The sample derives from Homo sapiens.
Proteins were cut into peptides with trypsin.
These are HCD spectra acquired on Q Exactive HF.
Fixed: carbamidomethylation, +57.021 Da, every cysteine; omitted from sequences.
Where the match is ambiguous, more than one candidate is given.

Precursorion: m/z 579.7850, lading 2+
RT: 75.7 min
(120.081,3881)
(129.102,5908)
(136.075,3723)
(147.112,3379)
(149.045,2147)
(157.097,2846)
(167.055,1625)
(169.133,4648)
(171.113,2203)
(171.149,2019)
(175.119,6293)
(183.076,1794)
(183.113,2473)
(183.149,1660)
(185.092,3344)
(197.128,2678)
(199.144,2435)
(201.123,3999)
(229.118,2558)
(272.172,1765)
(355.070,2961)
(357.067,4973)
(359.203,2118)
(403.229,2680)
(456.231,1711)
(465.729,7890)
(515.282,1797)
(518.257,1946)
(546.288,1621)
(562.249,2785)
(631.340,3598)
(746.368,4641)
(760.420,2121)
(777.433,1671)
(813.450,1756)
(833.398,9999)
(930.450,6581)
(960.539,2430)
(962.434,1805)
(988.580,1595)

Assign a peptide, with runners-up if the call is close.
LDPSDLDVER - almost certain

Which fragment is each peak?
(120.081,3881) none
(129.102,5908) none
(136.075,3723) none
(147.112,3379) none
(149.045,2147) none
(157.097,2846) none
(167.055,1625) none
(169.133,4648) none
(171.113,2203) none
(171.149,2019) none
(175.119,6293) y1
(183.076,1794) none
(183.113,2473) none
(183.149,1660) none
(185.092,3344) none
(197.128,2678) none
(199.144,2435) none
(201.123,3999) a2
(229.118,2558) b2
(272.172,1765) none
(355.070,2961) none
(357.067,4973) none
(359.203,2118) none
(403.229,2680) y3
(456.231,1711) none
(465.729,7890) y8²⁺
(515.282,1797) none
(518.257,1946) y4
(546.288,1621) none
(562.249,2785) none
(631.340,3598) y5
(746.368,4641) y6
(760.420,2121) none
(777.433,1671) none
(813.450,1756) none
(833.398,9999) y7
(930.450,6581) y8
(960.539,2430) none
(962.434,1805) none
(988.580,1595) none

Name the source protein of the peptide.
Serine/threonine-protein kinase D3 (PRKD3, O94806), residues 373 to 382.

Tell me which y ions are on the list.
y1, y3, y4, y5, y6, y7 and y8.